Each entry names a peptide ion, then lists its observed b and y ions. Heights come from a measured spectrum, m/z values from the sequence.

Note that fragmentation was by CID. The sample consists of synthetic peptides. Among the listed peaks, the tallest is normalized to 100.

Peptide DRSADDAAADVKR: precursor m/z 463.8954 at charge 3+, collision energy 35
175.119 = 11.9 y1
201.645 = 23.9 y3²⁺
259.158 = 13.4 y4²⁺
272.135 = 3.0 b2
294.677 = 47.8 y5²⁺
303.214 = 17.9 y2
330.633 = 50.8 b6²⁺
366.151 = 88.0 b7²⁺
401.670 = 19.4 b8²⁺
402.282 = 38.8 y3
423.227 = 16.4 y8²⁺
430.204 = 6.0 b4
437.188 = 7.5 b9²⁺
494.702 = 3.0 b10²⁺
517.309 = 77.6 y4
545.231 = 20.9 b5
559.775 = 10.5 y11²⁺
588.346 = 100.0 y5
608.284 = 1.5 b12²⁺
659.383 = 37.3 y6
660.258 = 67.2 b6
730.421 = 3.0 y7
731.295 = 79.1 b7
802.333 = 40.3 b8
873.370 = 6.0 b9
988.397 = 9.0 b10
1087.465 = 1.5 b11

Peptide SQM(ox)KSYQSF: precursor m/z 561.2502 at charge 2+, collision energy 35
166.086 = 8.0 y1
216.098 = 23.0 b2
253.118 = 60.0 y2
363.133 = 15.0 b3
380.187 = 1.0 y6²⁺
381.177 = 10.0 y3
435.195 = 14.0 b7²⁺
478.711 = 75.0 b8²⁺
491.228 = 11.0 b4
517.734 = 5.0 y8²⁺
544.240 = 15.0 y4
578.260 = 12.0 b5
631.272 = 8.0 y5
741.324 = 24.0 b6
759.367 = 21.0 y6
869.382 = 100.0 b7
906.403 = 49.0 y7
956.414 = 10.0 b8

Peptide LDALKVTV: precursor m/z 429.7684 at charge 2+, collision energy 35
219.134 = 8.0 y2
229.118 = 55.0 b2
300.155 = 18.0 b3
315.713 = 3.0 y6²⁺
318.202 = 3.0 y3
371.229 = 8.0 b7²⁺
373.226 = 1.0 y7²⁺
413.239 = 11.0 b4
446.297 = 30.0 y4
541.334 = 3.0 b5
559.381 = 25.0 y5
630.419 = 100.0 y6
640.403 = 9.0 b6
741.451 = 21.0 b7
745.445 = 16.0 y7

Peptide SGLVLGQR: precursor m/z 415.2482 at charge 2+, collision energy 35
175.119 = 3.0 y1
258.145 = 38.0 b3
286.679 = 1.0 y5²⁺
303.178 = 4.0 y2
343.221 = 15.0 y6²⁺
357.213 = 54.0 b4
360.199 = 88.0 y3
371.732 = 2.0 y7²⁺
470.297 = 54.0 b5
473.283 = 100.0 y4
527.319 = 3.0 b6
572.352 = 49.0 y5
655.377 = 3.0 b7
685.436 = 3.0 y6

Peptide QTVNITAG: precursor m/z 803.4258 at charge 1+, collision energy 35
248.124 = 1.4 y3
329.182 = 4.2 b3
443.225 = 8.3 b4
475.251 = 15.3 y5
556.309 = 48.6 b5
574.320 = 5.6 y6
657.357 = 66.7 b6
675.367 = 4.2 y7
728.394 = 100.0 b7

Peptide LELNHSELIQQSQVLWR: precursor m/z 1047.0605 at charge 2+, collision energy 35
356.218 = 1.0 b3
361.198 = 19.0 y2
468.743 = 2.0 b8²⁺
470.261 = 2.0 b4
474.282 = 41.0 y3
522.783 = 2.0 y8²⁺
573.351 = 26.0 y4
579.325 = 14.0 y9²⁺
589.314 = 3.0 b10²⁺
607.320 = 29.0 b5
694.352 = 31.0 b6
696.859 = 2.0 b12²⁺
701.409 = 20.0 y5
760.889 = 2.0 b13²⁺
788.441 = 76.0 y6
810.423 = 2.0 b14²⁺
812.434 = 21.0 y13²⁺
823.394 = 38.0 b7
869.455 = 27.0 y14²⁺
916.500 = 73.0 y7
925.997 = 49.0 y15²⁺
936.479 = 64.0 b8
990.518 = 4.0 y16²⁺
1049.563 = 11.0 b9
1157.643 = 94.0 y9
1177.621 = 31.0 b10
1270.727 = 78.0 y10
1305.680 = 29.0 b11
1392.712 = 8.0 b12
1399.769 = 58.0 y11
1486.801 = 100.0 y12
1520.770 = 10.0 b13
1619.839 = 27.0 b14
1623.860 = 14.0 y13
1732.923 = 16.0 b15
1737.903 = 4.0 y14
1919.002 = 13.0 b16